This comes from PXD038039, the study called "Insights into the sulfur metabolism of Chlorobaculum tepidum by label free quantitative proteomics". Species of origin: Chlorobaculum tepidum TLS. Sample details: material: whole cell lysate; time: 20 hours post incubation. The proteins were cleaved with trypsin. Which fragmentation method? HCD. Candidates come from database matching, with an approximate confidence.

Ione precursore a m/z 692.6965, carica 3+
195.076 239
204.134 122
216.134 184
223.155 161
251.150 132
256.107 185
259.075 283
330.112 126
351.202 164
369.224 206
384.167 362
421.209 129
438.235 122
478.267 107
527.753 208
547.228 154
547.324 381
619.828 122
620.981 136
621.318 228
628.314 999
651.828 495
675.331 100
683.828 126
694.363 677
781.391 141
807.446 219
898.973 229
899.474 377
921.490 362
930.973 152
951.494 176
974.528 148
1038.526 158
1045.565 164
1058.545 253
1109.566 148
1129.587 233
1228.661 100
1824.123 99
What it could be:
  SKPSTM[Oxidation]SLVAHNLPNNPPR [secure]
Theoretical neutral mass: 2075.0582 Da
Mass error: +4.6 ppm
Explained intensity: 37%
Bond coverage: 8 of 18
Organism: Chlorobaculum tepidum
Observed mass: 2075.068 Da
Order not fixed by the main ion series: S1-K2, P3-L8, P14-N16, P17-R19
Annotated peaks:
216.134 b2
369.224 y3
620.981 y17+++
621.318 y17+++ iso1
694.363 y6
807.446 y7
898.973 y17-CH4SO++
899.474 y17-CH4SO++ iso1
921.490 y8
930.973 y17++
1058.545 y9
1129.587 y10
1228.661 y11